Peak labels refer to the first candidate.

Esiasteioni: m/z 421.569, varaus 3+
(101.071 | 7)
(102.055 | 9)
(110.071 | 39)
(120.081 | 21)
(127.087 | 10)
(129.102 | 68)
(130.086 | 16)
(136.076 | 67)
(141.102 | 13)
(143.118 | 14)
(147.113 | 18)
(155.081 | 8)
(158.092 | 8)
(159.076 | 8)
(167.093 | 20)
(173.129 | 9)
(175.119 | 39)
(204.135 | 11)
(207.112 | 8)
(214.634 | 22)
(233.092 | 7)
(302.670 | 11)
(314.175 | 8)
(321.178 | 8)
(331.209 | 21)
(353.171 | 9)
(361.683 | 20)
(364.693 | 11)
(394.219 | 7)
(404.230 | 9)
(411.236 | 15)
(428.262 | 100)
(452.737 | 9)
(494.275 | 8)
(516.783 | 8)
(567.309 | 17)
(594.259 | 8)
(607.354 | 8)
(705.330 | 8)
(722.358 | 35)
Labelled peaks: y1 175.119; y3 331.209; y4 428.262; y4++ 214.634; b4 394.219; b7 722.358; b7++ 361.683; y1-NH3 158.092; y4-NH3 411.236; b7-NH3 705.330; b7-NH3++ 353.171; internal-PG-CO 127.087; internal-PG 155.081; imm. H 110.071
Sequences that fit:
#1 KGHAVGD[+57.0215]IPGVR, probability 35%
#2 something else, probability 65%

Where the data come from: Organism: Equus caballus. Conditions of this sample: material: embryo (conceptus). Peptides were generated by digestion with trypsin. Tandem mass spectra were obtained on Q Exactive HF by means of HCD fragmentation.